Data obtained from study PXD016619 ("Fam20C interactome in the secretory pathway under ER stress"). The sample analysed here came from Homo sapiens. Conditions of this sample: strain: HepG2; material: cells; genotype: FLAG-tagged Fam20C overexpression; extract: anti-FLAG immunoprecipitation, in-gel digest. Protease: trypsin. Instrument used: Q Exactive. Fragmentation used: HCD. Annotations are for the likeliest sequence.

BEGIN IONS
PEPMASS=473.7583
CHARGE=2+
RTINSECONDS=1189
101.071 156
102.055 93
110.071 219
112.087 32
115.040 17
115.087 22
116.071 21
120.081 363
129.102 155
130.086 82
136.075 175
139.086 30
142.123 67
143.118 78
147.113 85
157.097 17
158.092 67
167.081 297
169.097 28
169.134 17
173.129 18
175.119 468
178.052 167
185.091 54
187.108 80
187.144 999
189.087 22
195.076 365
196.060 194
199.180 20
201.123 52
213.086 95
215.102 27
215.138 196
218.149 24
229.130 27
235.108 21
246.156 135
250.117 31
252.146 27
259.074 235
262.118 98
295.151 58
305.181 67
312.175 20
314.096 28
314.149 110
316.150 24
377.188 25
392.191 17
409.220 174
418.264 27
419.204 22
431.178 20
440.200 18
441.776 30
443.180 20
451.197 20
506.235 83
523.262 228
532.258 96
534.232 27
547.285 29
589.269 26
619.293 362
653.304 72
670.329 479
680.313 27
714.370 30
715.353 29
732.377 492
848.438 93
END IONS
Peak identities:
175.119 → y1 +R
312.175 → y2 +H
532.258 → y4 +GY
619.293 → y5 +S
732.377 → y6 +L
215.138 → b2 +TI
158.092 → y1-17
295.151 → y2-17
714.370 → y6-18
715.353 → y6-17
187.144 → a2
110.071 → H immonium
112.087 → R-17 immonium
136.075 → Y immonium
ID: TILSGYHR
Probability correct: 0.98
Mods: none
Molecular formula: C42H67N13O12
Error: -1.2 ppm
Backbone bonds with an ion: 5 of 7
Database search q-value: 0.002
Source protein: E3 ubiquitin-protein ligase FANCL (FANCL, Q9NW38)
Location: 61-68
Species: Homo sapiens